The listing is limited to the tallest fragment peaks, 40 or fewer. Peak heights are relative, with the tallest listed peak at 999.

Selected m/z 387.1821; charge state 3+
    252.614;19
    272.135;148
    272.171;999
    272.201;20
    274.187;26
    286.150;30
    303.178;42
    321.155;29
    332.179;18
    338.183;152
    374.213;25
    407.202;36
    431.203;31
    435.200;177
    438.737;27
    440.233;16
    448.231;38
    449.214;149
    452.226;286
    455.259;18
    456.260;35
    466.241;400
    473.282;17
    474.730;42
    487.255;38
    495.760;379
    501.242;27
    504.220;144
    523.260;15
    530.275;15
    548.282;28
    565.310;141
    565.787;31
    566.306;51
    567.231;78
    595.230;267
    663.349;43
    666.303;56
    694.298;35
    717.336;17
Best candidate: RDYC(+57.02)VQYR [0.99]
PTMs: carbamidomethylation on C4
Chemical formula: C49H74N16O15S
Theoretical neutral mass: 1158.5240 Da
Mass error: +0.4 ppm
Intensity explained: 42%
Bond coverage: 5 of 7
Source protein: Rhs element Vgr family protein (MXAN_4800, Q1D312)
Residues: 151-158
Order not shown by the fragments: R1-D2, Y7-R8
Peak identities: 466.241 y3 | 595.230 b4 | 435.200 b3 | 338.183 y2 | 449.214 y3-NH3 | 272.135 b2 | 565.310 y4 | 567.231 a4 | 666.303 a5 | 448.231 y3-H2O | 407.202 a3 | 694.298 b5 | 321.155 y2-NH3 | 548.282 y4-NH3

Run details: Source organism: Myxococcus xanthus DK 1622. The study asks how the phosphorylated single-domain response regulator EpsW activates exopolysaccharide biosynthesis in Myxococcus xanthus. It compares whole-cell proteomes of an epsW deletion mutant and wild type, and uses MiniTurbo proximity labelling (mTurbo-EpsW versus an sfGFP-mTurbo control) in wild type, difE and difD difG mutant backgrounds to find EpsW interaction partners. Experimental condition: strain: DK1622 background; material: cells. The proteins had been digested by trypsin. Spectra were recorded on Orbitrap Exploris 480 using HCD fragmentation.